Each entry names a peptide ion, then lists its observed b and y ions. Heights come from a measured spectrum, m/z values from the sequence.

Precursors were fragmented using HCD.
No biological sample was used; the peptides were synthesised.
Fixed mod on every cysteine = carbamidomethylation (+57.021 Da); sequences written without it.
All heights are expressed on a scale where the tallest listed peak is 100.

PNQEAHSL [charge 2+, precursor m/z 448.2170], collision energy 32
110.071 100 Imm-H
132.102 26 y1
212.103 66 b2
219.134 42 y2
339.154 38 b6^2+
340.162 24 b3
356.193 76 y3
382.670 28 b7^2+
427.230 33 y4
469.204 16 b4
540.241 39 b5
556.273 27 y5
677.300 12 b6
684.331 19 y6
764.332 30 b7
798.374 79 y7

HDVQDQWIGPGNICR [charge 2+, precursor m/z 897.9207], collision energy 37
175.119 21 y1
253.093 100 b2
335.150 11 y2
352.162 31 b3
448.234 3 y3
480.220 12 b4
562.277 4 y4
595.247 25 b5
619.298 4 y5
716.351 25 y6
723.306 18 b6
773.372 89 y7
886.456 40 y8
909.385 12 b7
1022.469 6 b8
1072.536 29 y9
1079.490 1 b9
1200.594 28 y10
1315.621 16 y11
1443.680 12 y12
1542.748 11 y13
1657.775 6 y14

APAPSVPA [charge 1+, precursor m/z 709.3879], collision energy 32
169.097 33 b2
187.108 87 y2
240.134 24 b3
286.176 7 y3
337.187 56 b4
424.219 16 b5
470.261 44 y5
523.287 100 b6

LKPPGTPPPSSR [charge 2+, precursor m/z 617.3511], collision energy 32
175.119 1 y1
242.186 2 b2
320.674 3 y6^2+
448.235 8 y9^2+
496.762 100 y10^2+
543.289 1 y5
560.809 1 y11^2+
640.341 10 y6
798.410 3 y8
895.463 8 y9
992.516 6 y10

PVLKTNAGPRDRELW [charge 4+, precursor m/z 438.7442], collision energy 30
197.128 13 b2
205.097 12 y1
270.181 2 b5^2+
310.213 3 b3
438.890 2 y11^3+
478.932 2 b13^3+
481.588 22 y12^3+
486.257 3 y7^2+
514.767 17 y8^2+
519.283 38 y13^3+
539.355 2 b5
550.286 31 y9^2+
552.306 43 y14^3+
603.325 4 y4
607.307 29 y10^2+
657.831 100 y11^2+
718.352 1 y5
721.879 79 y12^2+
778.421 19 y13^2+

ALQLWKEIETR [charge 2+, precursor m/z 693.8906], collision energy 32
175.119 9 y1
185.128 23 b2
276.167 50 y2
313.187 81 b3
388.219 4 y6^2+
405.209 10 y3
426.271 22 b4
481.259 8 y7^2+
518.293 21 y4
537.801 10 y8^2+
601.830 23 y9^2+
612.350 8 b5
647.336 45 y5
658.372 14 y10^2+
775.431 73 y6
869.488 6 b7
961.510 100 y7
982.572 2 b8
1074.594 53 y8
1111.615 5 b9
1202.653 17 y9

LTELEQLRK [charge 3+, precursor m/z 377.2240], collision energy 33
147.113 100 y1
215.139 50 b2
303.214 16 y2
393.745 17 y6^2+
416.298 22 y3
458.267 34 y7^2+
508.790 10 y8^2+
544.357 52 y4
673.399 62 y5
786.483 71 y6
915.526 8 y7

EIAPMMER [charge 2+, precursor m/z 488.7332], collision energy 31
175.119 10 y1
243.134 19 b2
304.162 6 y2
314.171 2 b3
332.151 90 y5^2+
367.670 7 y6^2+
435.202 26 y3
566.242 33 y4
663.295 100 y5
734.332 58 y6

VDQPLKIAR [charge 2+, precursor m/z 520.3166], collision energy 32
175.119 7 y1
215.103 15 b2
246.156 6 y2
300.713 2 y5^2+
343.161 15 b3
349.240 28 y6^2+
359.240 12 y3
413.269 9 y7^2+
440.214 2 b4
470.782 28 y8^2+
487.335 14 y4
553.298 1 b5
600.419 11 y5
697.472 100 y6
825.531 10 y7
940.557 6 y8

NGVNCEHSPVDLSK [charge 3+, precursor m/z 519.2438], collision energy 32
147.113 25 y1
172.072 35 b2
234.145 33 y2
271.140 18 b3
329.692 4 y6^2+
347.229 29 y3
441.738 7 y8^2+
462.256 24 y4
506.259 6 y9^2+
561.324 6 y5
586.274 27 y10^2+
643.296 100 y11^2+
658.377 33 y6
692.830 17 y12^2+
721.341 30 y13^2+
745.409 30 y7
882.468 18 y8
1011.511 7 y9
1171.541 2 y10
1209.495 1 b11